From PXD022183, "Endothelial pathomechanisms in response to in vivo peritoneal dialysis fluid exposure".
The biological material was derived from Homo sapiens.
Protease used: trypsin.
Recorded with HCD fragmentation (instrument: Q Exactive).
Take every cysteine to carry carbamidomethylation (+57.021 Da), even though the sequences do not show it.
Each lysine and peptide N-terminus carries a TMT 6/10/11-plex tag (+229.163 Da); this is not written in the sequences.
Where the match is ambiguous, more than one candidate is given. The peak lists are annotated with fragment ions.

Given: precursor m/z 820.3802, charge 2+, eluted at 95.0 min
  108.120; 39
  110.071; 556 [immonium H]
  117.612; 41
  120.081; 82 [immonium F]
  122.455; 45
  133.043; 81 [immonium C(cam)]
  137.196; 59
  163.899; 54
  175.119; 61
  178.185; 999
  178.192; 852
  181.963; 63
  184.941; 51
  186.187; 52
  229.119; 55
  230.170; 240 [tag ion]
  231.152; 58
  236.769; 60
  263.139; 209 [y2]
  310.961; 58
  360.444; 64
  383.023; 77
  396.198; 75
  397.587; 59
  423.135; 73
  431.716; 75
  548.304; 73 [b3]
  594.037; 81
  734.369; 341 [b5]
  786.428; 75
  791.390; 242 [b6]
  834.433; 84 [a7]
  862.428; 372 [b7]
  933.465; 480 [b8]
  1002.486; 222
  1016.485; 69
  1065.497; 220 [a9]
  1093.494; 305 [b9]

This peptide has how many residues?
The peptide is 13 residues long.

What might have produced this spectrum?
FGNADGAACHFPF [0.99]

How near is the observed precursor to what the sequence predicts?
Against the calculated m/z of 820.3799, the error is +0.4 ppm.

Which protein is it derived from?
Matrix metalloproteinase-9 (MMP9, P14780), residues 222 to 234.

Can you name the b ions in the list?
b3, b5, b6, b7, b8 and b9.

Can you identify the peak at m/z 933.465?
The peak at m/z 933.465 is assigned to b8, which represents the first 8 residues (FGNADGAA), charge 1+.